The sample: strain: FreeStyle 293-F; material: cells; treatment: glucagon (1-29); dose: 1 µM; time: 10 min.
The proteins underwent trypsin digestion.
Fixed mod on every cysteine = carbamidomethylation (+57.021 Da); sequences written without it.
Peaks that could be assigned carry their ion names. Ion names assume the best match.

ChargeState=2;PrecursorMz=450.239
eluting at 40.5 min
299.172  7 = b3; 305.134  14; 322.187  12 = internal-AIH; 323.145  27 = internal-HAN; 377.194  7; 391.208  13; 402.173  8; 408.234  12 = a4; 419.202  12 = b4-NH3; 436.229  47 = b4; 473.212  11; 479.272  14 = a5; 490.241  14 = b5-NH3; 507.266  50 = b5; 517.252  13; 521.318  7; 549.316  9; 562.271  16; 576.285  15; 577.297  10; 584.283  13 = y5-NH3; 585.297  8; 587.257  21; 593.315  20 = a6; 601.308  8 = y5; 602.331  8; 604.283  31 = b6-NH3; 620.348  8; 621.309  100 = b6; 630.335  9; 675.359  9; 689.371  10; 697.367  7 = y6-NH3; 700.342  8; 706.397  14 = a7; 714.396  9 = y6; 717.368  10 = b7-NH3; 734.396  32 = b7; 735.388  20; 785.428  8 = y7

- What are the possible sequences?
  NAIHANLF
Posterior probability: 99%
Alternatives: n/a